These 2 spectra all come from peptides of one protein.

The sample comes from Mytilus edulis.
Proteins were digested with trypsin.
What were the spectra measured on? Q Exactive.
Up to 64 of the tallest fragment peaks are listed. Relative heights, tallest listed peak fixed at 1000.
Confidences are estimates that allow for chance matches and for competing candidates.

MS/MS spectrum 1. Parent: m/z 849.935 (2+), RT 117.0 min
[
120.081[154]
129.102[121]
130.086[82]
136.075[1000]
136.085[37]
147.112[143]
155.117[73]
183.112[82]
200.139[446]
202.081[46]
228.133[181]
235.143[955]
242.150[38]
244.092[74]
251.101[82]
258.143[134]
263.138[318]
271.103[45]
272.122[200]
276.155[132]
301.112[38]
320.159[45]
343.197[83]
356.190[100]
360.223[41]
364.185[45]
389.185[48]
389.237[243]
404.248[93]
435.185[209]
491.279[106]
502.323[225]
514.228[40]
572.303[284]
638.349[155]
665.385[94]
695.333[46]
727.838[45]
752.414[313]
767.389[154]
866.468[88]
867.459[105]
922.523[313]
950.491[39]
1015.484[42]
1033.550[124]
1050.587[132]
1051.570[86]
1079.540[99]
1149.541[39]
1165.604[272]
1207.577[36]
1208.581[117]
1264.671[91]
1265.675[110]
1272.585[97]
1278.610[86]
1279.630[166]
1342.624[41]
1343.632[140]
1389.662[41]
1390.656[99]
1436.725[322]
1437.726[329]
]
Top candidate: YVGDVDQGISYILEK 0.99
What each peak is:
| m/z | ion |
|---|---|
| 129.10 | y1-H2O |
| 130.09 | y1-NH3 |
| 136.08 | Y immonium |
| 147.11 | y1 |
| 235.14 | a2 |
| 244.09 | internal DQ |
| 251.10 | internal SY |
| 258.14 | y2-H2O |
| 263.14 | b2 |
| 272.12 | internal VGD |
| 276.16 | y2 |
| 301.11 | internal DQG |
| 320.16 | b3 |
| 364.19 | internal ISY |
| 389.24 | y3 |
| 435.19 | b4 |
| 502.32 | y4 |
| 665.39 | y5 |
| 752.41 | y6 |
| 922.52 | y8 |
| 1033.55 | y9-NH3 |
| 1050.59 | y9 |
| 1165.60 | y10 |
| 1264.67 | y11 |
| 1265.68 | y11+i |
| 1436.73 | y13 |
| 1437.73 | y13+i |
Probable co-eluting peptide: NIQAEEM[Oxidation]VEFSSGLK (2+), giving b2 228.13, b3 356.19, y4 404.25, y5 491.28, y6 638.35, y7 767.39

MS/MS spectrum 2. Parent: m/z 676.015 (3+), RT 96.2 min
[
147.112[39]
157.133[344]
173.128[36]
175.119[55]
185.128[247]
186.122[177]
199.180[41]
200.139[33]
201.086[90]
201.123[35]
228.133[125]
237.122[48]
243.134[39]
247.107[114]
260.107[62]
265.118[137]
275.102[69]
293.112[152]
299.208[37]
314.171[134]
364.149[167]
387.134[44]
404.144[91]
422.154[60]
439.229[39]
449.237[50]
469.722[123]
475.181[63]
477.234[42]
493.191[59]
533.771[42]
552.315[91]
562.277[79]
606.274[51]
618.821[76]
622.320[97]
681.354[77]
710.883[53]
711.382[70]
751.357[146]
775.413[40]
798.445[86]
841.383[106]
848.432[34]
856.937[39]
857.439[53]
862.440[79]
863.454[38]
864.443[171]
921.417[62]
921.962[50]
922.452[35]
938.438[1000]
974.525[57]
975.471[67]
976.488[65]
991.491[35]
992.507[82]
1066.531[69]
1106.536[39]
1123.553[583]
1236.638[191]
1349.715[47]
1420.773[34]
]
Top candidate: ALEYEALIGKPC[Carbamidomethyl]EITYR 0.99
What each peak is:
| m/z | ion |
|---|---|
| 157.13 | a2 |
| 175.12 | y1 |
| 185.13 | b2 |
| 186.12 | internal GK |
| 201.09 | internal EA |
| 237.12 | internal TY-CO |
| 243.13 | internal LE |
| 247.11 | internal TY-H2O |
| 265.12 | internal TY |
| 275.10 | internal EY-H2O |
| 293.11 | internal EY |
| 299.21 | internal IGK |
| 314.17 | b3 |
| 364.15 | internal YEA |
| 387.13 | internal PC[Carbamidomethyl]E |
| 404.14 | internal EYE-H2O |
| 422.15 | internal EYE |
| 439.23 | y3 |
| 449.24 | a4 |
| 469.72 | y7²⁺ |
| 477.23 | b4 |
| 493.19 | internal EYEA |
| 533.77 | y8²⁺ |
| 552.32 | y4 |
| 562.28 | y9²⁺ |
| 606.27 | b5 |
| 618.82 | y10²⁺ |
| 681.35 | y5 |
| 710.88 | y12²⁺ |
| 711.38 | y12²⁺+i |
| 775.41 | y13²⁺ |
| 841.38 | y6 |
| 848.43 | y14-NH3²⁺ |
| 856.94 | y14²⁺ |
| 857.44 | y14²⁺+i |
| 921.42 | y7-NH3 |
| 938.44 | y7 |
| 1066.53 | y8 |
| 1106.54 | y9-NH3 |
| 1123.55 | y9 |
| 1236.64 | y10 |
| 1349.72 | y11 |
| 1420.77 | y12 |

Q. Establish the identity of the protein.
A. Haloacid dehalogenase-like hydrolase domain-containing 5 (MEDL_65606, A0A8S3VKH6).

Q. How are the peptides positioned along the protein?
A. ALEYEALIGKPCEITYR (265-281), YVGDVDQGISYILEK (408-422).

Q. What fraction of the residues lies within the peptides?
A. Sequence coverage: 32/429 residues, 7%.